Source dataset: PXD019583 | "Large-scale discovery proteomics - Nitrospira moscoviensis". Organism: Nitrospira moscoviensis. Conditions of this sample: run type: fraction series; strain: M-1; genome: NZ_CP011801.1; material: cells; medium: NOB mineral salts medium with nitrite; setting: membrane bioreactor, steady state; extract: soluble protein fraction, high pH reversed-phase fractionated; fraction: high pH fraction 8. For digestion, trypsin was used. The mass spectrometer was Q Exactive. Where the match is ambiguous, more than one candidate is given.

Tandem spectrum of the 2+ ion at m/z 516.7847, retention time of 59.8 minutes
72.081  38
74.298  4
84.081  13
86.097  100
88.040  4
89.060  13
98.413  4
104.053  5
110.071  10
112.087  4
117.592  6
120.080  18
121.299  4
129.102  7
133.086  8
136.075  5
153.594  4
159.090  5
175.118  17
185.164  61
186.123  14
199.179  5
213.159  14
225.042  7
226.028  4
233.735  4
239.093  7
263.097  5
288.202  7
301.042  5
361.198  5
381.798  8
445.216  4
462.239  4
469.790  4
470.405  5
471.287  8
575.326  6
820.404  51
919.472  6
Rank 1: LVGGMITWR
Posterior probability: 99%
Mods: none | Molecular formula: C47H77N13O11S | Monoisotopic mass: 1031.5586 Da | Precursor error: -3.7 ppm | Protein match: histidine kinase (NITMOv2_2688, A0A0K2GDR7) | Location: 643-651 | Order taken from the database: G3-M5
Fragment assignments: 72.081: Imm-V | 86.097: Imm-L/I | 104.053: Imm-M | 112.087: Imm-R-NH3 | 159.090: Imm-W | 175.118: y1+ | 185.164: a2+ | 213.159: b2+ | 361.198: y2+ | 445.216: y3-NH3+ | 462.239: y3+ | 575.326: y4+ | 820.404: y7+ | 919.472: y8+